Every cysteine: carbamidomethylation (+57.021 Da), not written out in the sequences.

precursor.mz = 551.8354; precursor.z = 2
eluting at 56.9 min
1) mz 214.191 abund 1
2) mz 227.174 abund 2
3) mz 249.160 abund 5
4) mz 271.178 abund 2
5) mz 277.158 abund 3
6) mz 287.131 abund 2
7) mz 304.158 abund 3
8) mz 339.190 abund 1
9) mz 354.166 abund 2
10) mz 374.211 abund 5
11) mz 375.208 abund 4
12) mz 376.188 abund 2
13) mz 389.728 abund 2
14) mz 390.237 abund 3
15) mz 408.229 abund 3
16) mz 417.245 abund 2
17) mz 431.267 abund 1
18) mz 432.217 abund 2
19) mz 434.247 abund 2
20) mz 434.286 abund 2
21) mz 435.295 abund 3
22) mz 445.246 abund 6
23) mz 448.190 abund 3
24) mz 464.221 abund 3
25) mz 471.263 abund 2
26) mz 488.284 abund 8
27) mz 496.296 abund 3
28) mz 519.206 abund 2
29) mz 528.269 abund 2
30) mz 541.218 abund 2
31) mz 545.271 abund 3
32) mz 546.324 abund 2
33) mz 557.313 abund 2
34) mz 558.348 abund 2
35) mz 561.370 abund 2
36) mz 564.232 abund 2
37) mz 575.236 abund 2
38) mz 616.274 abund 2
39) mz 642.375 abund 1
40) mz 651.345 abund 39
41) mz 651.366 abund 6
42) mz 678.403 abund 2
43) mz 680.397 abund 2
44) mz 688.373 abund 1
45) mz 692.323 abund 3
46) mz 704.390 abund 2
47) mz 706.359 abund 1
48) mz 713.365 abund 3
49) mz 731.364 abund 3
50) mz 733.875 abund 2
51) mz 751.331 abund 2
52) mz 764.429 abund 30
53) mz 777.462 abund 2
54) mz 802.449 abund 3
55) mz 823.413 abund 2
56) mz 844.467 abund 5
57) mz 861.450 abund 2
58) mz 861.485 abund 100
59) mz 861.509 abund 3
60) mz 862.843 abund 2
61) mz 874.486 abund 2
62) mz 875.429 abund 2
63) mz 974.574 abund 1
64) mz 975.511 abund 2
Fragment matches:
  304.16 y2 +ER
  417.25 y3 +L
  488.28 y4 +A
  651.35 y5 +Y
  764.43 y6 +L
  861.49 y7 +P
  974.57 y8 +I
  287.13 y2-NH3
  471.26 y4-NH3
  374.21 y6-NH3++
  844.47 y7-NH3
  435.30 b4-NH3
  214.19 a2
  445.25 int. PLYA
Call: KIPLYALER
Chance of being right: 99%
Competing matches: none in contention
Modified residues: none | Precursor mass error: +1.5 ppm | Explained intensity: 64% | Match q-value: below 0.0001 | Protein match: 3-hydroxy-3-methylglutaryl-coenzyme A reductase (hmg1, Q10283) | Taxon: Schizosaccharomyces pombe | Neutral mass: 1101.656 Da

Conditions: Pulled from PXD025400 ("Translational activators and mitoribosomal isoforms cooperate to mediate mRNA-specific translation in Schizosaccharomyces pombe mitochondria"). Sample organism: Schizosaccharomyces pombe 927. Sample details: material: mitochondria; extract: anti-cMyc immunoprecipitate. enzyme=trypsin. Instrument: timsTOF Pro.